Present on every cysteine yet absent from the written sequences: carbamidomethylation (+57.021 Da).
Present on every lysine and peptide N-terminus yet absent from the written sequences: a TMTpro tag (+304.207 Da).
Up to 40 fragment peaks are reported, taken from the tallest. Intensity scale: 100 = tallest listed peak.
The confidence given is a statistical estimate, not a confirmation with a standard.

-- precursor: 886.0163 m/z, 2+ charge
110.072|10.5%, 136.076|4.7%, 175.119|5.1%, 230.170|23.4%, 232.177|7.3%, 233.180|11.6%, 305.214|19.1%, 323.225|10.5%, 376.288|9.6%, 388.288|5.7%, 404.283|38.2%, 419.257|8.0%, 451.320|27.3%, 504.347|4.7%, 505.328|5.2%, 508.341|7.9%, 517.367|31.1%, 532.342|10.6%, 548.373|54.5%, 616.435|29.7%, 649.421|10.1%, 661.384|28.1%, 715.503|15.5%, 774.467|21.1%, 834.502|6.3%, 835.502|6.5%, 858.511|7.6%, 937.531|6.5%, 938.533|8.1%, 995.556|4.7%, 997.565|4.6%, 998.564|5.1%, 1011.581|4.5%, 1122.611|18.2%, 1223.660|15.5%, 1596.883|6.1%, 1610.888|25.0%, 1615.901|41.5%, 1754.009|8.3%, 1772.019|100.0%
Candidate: GGIEIYGQTPK
Certainty: confident, 99%
Formula: C68[13C]14H133N15[15N]4O23
Theoretical neutral mass: 1770.0173 Da
Explained intensity: 38%
Species: Python bivittatus
Neutral mass: 1770.018 Da
Fragment ions: 136.08 [immonium Y] | 305.21 [cleaved tag] | 419.26 [b2] | 451.32 [y1] | 504.35 [a3] | 532.34 [b3] | 548.37 [y2] | 649.42 [y3] | 661.38 [b4] | 774.47 [b5] | 834.50 [y5] | 835.50 [y5 M+1] | 937.53 [b6] | 997.57 [y6] | 998.56 [y6 M+1] | 1122.61 [b8] | 1223.66 [b9]

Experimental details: The sample material stems from Python bivittatus. Conditions of this sample: material: heart ventricle tissue; mixed: pooled feeding timepoints (TMT multiplex). enzyme=trypsin. Instrument used: Q Exactive HF-X. Multiply charged fragments may be listed at their singly charged m/z, since the data were charge-deconvoluted.